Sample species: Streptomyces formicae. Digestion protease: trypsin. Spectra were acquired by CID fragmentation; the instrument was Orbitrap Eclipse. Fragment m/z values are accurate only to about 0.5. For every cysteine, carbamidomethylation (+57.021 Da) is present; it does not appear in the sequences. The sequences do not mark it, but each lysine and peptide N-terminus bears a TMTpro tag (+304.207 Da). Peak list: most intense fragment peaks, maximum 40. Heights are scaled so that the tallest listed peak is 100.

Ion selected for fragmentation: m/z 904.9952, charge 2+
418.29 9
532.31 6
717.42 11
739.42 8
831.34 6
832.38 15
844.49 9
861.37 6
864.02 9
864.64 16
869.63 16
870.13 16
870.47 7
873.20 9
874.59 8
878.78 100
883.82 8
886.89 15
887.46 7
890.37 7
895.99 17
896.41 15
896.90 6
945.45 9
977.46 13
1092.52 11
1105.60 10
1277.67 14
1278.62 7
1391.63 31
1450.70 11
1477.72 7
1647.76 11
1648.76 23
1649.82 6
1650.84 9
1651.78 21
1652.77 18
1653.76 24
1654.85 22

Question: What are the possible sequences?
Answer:
1) LNGQFLGASEELAR [99%]

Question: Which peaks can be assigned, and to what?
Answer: 1391.63 = y13, 895.99 = prec-H2O++, 864.64 = b5, 832.38 = y8, 1277.67 = y12, 977.46 = b6, 1092.52 = y10, 1450.70 = b11, 717.42 = b4, 1105.60 = b8, 945.45 = y9, 418.29 = b1, 1278.62 = y12 isotope, 532.31 = b2